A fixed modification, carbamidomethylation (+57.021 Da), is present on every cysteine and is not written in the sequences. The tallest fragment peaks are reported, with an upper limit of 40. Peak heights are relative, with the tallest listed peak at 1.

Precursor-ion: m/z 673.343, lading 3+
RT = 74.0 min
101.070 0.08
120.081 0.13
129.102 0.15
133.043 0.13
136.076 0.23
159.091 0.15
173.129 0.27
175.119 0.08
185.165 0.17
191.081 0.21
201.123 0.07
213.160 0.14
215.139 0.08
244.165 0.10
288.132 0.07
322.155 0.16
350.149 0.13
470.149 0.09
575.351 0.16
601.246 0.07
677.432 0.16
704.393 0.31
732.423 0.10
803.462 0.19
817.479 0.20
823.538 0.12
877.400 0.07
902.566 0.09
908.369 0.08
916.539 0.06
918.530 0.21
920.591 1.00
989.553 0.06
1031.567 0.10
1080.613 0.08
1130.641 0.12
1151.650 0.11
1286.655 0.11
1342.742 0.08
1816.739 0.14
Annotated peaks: {"175.12": "y1", "575.35": "y5", "704.39": "y6", "817.48": "y7", "918.53": "y8", "601.25": "b5", "470.15": "b4-H2O"}
Rank 1: ENDELIGSGNATLESSILR (90%)
Intensity explained: 18%; Cleavages seen: 6 of 18; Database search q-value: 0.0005; Taxon: Drosophila melanogaster; Precursor neutral mass: 2017.007 Da; Residues the ladder does not order: E1-L5, I6-A11, S15-L18

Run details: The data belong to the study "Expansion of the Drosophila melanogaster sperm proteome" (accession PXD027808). The specimen is from Drosophila melanogaster. Experimental condition: strain: w1118; material: sperm from seminal vesicles; time: 7 days old; medium: cornmeal medium. Protease used: trypsin. Mass spectrometer: Q Exactive.